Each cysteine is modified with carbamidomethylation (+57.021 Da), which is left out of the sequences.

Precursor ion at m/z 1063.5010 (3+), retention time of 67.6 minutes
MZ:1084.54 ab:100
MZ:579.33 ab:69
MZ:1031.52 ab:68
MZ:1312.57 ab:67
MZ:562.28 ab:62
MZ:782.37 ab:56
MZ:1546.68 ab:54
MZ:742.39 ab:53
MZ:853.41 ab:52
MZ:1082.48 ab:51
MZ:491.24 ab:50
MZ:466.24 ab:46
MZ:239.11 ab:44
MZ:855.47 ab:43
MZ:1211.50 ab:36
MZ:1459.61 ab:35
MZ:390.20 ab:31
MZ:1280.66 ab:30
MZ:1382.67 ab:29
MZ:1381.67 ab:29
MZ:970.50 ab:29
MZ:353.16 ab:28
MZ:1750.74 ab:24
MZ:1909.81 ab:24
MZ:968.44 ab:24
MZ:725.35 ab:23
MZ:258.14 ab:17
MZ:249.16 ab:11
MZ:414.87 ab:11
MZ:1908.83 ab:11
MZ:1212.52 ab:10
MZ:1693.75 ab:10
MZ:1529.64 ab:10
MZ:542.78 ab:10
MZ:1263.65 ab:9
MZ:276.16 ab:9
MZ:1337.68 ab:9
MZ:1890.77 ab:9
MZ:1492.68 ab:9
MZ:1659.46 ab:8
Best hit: THNLIYIDNPVGTGFSFTENDAGYATNEK
Conf.: very high, 99%
Close rivals: none
Modifications: none; Elemental formula: C141H206N36O49; Explained intensity: 86%; Cleavages seen: 25 of 28; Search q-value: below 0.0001; Neutral mass: 3187.481 Da
Peak annotations:
MZ:1084.54 ab:100 assignment:b9
MZ:579.33 ab:69 assignment:b5
MZ:1031.52 ab:68 assignment:none
MZ:1312.57 ab:67 assignment:y12
MZ:562.28 ab:62 assignment:y5
MZ:782.37 ab:56 assignment:y7
MZ:1546.68 ab:54 assignment:y14
MZ:742.39 ab:53 assignment:b6
MZ:853.41 ab:52 assignment:y8
MZ:1082.48 ab:51 assignment:y10
MZ:491.24 ab:50 assignment:y4
MZ:466.24 ab:46 assignment:b4
MZ:239.11 ab:44 assignment:b2
MZ:855.47 ab:43 assignment:b7
MZ:1211.50 ab:36 assignment:y11
MZ:1459.61 ab:35 assignment:y13
MZ:390.20 ab:31 assignment:y3
MZ:1280.66 ab:30 assignment:b11
MZ:1382.67 ab:29 assignment:none
MZ:1381.67 ab:29 assignment:none
MZ:970.50 ab:29 assignment:b8
MZ:353.16 ab:28 assignment:b3
MZ:1750.74 ab:24 assignment:y16
MZ:1909.81 ab:24 assignment:y18 iso1
MZ:968.44 ab:24 assignment:y9
MZ:725.35 ab:23 assignment:y6
MZ:258.14 ab:17 assignment:y2-H2O
MZ:249.16 ab:11 assignment:none
MZ:414.87 ab:11 assignment:none
MZ:1908.83 ab:11 assignment:y18
MZ:1212.52 ab:10 assignment:none
MZ:1693.75 ab:10 assignment:y15
MZ:1529.64 ab:10 assignment:y14-NH3
MZ:542.78 ab:10 assignment:b9²⁺
MZ:1263.65 ab:9 assignment:b11-NH3
MZ:276.16 ab:9 assignment:y2
MZ:1337.68 ab:9 assignment:b12
MZ:1890.77 ab:9 assignment:none
MZ:1492.68 ab:9 assignment:none
MZ:1659.46 ab:8 assignment:none

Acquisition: Sample from Drosophila melanogaster. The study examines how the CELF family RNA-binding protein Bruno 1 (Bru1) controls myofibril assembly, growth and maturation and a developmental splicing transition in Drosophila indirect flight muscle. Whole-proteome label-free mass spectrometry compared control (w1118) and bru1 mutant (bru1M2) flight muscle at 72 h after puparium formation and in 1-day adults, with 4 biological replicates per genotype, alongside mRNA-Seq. Recorded for this sample: material: flight muscle. Peptides were generated by digestion with trypsin. Instrument: Q Exactive HF (fragmentation by HCD).